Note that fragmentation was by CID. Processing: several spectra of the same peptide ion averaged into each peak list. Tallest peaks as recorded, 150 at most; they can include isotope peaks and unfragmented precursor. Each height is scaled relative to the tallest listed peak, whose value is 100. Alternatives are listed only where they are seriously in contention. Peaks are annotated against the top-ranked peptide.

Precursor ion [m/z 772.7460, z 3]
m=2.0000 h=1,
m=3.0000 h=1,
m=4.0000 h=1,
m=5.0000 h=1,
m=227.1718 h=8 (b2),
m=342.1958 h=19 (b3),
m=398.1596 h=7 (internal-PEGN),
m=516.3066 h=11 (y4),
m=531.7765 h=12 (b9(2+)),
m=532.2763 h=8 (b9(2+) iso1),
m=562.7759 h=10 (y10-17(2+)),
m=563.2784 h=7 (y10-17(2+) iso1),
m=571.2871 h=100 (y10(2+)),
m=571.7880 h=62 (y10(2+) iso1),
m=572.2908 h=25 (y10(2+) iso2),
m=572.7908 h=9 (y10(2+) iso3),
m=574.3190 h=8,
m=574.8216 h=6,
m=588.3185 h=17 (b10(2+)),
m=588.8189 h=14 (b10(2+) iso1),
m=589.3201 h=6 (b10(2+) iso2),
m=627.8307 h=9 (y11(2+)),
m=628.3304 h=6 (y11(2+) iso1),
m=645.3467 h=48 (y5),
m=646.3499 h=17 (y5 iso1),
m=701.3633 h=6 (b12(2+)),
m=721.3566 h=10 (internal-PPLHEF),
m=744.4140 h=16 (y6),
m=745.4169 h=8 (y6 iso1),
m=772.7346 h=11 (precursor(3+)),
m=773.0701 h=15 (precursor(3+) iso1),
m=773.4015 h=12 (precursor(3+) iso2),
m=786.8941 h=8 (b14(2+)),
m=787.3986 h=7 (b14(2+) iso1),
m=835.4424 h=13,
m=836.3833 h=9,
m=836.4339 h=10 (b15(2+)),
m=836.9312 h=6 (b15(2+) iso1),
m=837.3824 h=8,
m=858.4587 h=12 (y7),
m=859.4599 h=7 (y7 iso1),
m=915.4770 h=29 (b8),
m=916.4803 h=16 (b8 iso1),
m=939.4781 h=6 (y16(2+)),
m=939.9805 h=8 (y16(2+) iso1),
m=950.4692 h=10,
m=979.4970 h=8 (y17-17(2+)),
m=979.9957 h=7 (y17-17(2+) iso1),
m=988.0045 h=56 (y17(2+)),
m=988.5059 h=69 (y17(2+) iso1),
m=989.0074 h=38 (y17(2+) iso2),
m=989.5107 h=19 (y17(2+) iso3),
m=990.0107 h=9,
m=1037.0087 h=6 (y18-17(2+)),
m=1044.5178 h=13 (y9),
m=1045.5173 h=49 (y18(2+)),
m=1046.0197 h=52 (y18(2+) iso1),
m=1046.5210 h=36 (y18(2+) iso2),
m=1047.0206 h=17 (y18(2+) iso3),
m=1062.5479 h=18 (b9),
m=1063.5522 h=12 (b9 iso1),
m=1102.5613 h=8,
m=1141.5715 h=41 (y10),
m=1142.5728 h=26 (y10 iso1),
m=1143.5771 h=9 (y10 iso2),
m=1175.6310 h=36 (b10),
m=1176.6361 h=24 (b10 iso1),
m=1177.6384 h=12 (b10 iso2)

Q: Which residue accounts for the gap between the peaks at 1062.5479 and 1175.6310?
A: The gap amounts to 113.0831; the matching residue is leucine or isoleucine (L/I) at residue mass 113.0841.

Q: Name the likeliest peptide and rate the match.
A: LLDPPLHEFLPEGNVEEIVR
ID confidence: 99%

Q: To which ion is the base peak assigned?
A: Ion y10(2+) is the peak at m/z 571.2871: the last 10 residues (PEGNVEEIVR), charge 2+.

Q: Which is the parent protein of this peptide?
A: Pyruvate, phosphate dikinase 2 (PPDK2, Q42368), residues 629 to 648.

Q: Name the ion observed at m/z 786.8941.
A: The peak at m/z 786.8941 is the ion b14(2+), which here means the first 14 residues (LLDPPLHEFLPEGN), charge 2+.